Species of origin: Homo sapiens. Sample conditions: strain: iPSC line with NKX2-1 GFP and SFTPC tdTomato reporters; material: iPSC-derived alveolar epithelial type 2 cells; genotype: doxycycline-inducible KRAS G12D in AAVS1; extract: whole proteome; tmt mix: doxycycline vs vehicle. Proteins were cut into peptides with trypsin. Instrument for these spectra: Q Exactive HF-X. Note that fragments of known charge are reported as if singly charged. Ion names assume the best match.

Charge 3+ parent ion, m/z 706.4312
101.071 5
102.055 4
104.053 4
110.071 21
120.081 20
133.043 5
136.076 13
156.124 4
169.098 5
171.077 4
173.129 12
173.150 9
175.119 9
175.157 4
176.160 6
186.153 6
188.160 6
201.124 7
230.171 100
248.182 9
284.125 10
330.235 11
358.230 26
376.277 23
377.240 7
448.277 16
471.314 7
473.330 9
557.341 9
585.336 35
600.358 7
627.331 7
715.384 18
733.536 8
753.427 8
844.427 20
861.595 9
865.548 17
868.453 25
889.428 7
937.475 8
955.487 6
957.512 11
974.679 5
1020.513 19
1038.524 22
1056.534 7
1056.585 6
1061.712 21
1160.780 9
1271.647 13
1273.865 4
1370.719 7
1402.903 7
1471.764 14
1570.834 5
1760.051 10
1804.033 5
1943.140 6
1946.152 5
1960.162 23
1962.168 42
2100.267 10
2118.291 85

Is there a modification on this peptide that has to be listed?
Yes. To report: a TMT 6/10/11-plex tag on the N-terminus, a TMT 6/10/11-plex tag on K11 and a TMT 6/10/11-plex tag on K12.

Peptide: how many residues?
Number of residues: 12.

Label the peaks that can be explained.
376.277 y1, 733.536 y2, 861.595 y3, 974.679 y4, 1061.712 y5, 1160.780 y6, 1273.865 y7, 1402.903 y8, 1760.051 y11, 358.230 b1, 471.314 b2, 600.358 b3, 715.384 b4, 844.427 b5, 957.512 b6, 1056.585 b7, 330.235 a1, 101.071 immonium Q, 102.055 immonium E, 230.171 whole tag

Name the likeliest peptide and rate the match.
(tmt)-QLEDELVSLQK(tmt)K(tmt)
How sure: confident, 99%
Also possible: -